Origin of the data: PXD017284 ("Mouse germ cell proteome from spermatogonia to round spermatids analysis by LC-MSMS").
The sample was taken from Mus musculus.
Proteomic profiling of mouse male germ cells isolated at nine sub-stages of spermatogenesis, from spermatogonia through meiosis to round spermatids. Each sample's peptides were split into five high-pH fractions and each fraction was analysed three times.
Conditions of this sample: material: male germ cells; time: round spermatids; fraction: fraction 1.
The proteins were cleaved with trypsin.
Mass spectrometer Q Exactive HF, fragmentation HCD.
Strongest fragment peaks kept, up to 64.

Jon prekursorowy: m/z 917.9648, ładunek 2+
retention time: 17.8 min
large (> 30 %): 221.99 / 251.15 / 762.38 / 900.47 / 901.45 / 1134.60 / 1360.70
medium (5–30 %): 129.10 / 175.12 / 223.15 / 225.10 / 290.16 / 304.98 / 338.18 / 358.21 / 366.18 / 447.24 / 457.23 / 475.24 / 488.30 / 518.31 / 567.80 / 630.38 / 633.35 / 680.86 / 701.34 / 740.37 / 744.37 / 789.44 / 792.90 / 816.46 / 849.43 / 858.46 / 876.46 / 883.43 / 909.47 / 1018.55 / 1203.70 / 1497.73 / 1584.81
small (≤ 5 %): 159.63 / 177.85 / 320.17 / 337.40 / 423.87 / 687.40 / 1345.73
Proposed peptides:
1) HLSHPEPEQQHVIQR - strong, 90%
PTMs: none
Mass error: -4.6 ppm
Matched intensity: 48%
Protein match: Apoptotic chromatin condensation inducer in the nucleus (Acin1, Q9JIX8)
Position in protein: 708-722
Taxon: Mus musculus
Order taken from the database: P5-E6, P7-Q14
Peak assignments: 175.12 y1, 1134.60 y9, 567.80 y9++, 1360.70 y11, 680.86 y11++, 1497.73 y12, 1584.81 y13, 792.90 y13++, 849.43 y14++, 251.15 b2, 338.18 b3, 475.24 b4, 701.34 b6, 740.37 y12-H2O++, 320.17 b3-H2O, 457.23 b4-H2O, 223.15 a2, 447.24 a4, 909.47 prec-NH3++, 225.10 int. SH